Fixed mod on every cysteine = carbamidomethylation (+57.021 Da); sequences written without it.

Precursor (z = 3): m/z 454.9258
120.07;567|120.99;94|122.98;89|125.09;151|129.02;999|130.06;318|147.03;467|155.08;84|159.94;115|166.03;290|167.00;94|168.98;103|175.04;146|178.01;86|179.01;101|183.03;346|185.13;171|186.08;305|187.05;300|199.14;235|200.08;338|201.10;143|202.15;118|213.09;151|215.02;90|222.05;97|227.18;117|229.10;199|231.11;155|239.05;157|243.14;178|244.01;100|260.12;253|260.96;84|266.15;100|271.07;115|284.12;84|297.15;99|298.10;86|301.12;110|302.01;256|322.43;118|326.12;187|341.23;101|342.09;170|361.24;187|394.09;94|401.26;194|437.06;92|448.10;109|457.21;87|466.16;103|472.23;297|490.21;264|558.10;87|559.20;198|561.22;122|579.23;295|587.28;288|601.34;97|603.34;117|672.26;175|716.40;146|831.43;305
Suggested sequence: AQFGKDLIETLK [high, 99%]
Chemical formula: C62H103N15O19
Monoisotopic mass: 1361.7555 Da
Error: +0.1 ppm
Matched intensity: 37%
Observed mass: 1361.756 Da
Peak identities:
- 120.07: immonium F
- 129.02: y1-H2O
- 147.03: y1
- 183.03: b2-NH3
- 200.08: b2
- 243.14: y2-NH3
- 260.12: y2
- 361.24: y3
- 472.23: y4-H2O
- 490.21: y4
- 603.34: y5
- 716.40: y6
- 831.43: y7

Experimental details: The digesting enzyme was trypsin. Precursor fragmentation: HCD. Fragments were measured at unit resolution, so match them within 0.5 m/z.